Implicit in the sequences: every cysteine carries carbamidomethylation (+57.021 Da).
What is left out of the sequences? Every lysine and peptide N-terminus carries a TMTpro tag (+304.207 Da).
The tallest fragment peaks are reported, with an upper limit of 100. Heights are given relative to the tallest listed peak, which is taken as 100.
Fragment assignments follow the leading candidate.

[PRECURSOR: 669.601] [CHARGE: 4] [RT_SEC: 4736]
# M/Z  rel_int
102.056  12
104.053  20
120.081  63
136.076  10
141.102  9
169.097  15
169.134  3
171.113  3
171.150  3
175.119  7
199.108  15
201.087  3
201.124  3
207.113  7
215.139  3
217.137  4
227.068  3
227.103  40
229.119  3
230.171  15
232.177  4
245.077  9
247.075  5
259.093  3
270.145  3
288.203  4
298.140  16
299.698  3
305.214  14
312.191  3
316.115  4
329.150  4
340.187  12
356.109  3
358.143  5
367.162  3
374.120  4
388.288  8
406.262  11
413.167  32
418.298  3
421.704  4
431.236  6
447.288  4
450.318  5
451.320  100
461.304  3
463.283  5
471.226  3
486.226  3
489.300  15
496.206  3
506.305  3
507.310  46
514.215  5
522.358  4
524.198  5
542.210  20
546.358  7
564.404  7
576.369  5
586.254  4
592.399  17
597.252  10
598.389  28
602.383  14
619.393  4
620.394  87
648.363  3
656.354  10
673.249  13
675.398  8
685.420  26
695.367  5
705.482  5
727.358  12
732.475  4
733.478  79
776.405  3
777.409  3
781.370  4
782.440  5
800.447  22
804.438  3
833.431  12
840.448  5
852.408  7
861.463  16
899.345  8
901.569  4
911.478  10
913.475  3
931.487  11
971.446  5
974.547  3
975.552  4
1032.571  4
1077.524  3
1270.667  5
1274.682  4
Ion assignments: imm E (102.06) | imm M (104.05) | imm F (120.08) | internal-PA-CO (141.10) | internal-PA (169.10) | internal-PE-CO (199.11) | internal-AE (201.09) | internal-TI (215.14) | internal-ED-H2O (227.07) | internal-PE (227.10) | internal-ED (245.08) | internal-MD (247.08) | internal-PAE (298.14) | y2++ (299.70) | tag ion (305.21) | internal-AED (316.12) | internal-PEI (340.19) | internal-EDE-H2O (356.11) | internal-EMP (358.14) | internal-EDE (374.12) | b1 (406.26) | internal-PAED (413.17) | y1 (451.32) | internal-MPEI (471.23) | b2-H2O (489.30) | b2 (507.31) | internal-PAEDE (542.21) | internal-PEIMD (586.25) | a3 (592.40) | y2 (598.39) | b3-H2O (602.38) | b3 (620.39) | internal-PAEDEM (673.25) | y3 (685.42) | a4 (705.48) | b4 (733.48) | y4-H2O (782.44) | y4 (800.45) | b6 (901.57) | y5-H2O (913.48) | y5 (931.49) | y8 (1270.67) | b9 (1274.68)
Shortlist:
* TTILPAEDEMPEIMDSFK (99%)
Mods: only the fixed ones | Formula: C106[13C]14H193N21[15N]4O38S2 | Theoretical neutral mass: 2674.3731 Da | Intensity explained: 73% | Backbone bonds with an ion: 12 of 17 | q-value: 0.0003 | Source protein: Glutamate--glyoxylate aminotransferase 1 (GGAT1, Q9LR30) | Position in protein: 445-462 | Taxon: Arabidopsis thaliana | Precursor neutral mass: 2674.375 Da | Residues whose order the peaks leave open: P5-A6, E7-E9, P11-I13

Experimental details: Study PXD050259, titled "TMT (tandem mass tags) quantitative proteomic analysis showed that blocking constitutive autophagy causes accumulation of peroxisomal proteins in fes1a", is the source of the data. Source species: Arabidopsis thaliana. Sample details: material: seedlings; medium: MS solid medium. Digestion of the proteins employed trypsin. The fragmentation method was HCD, and the measurements were made on Q Exactive HF.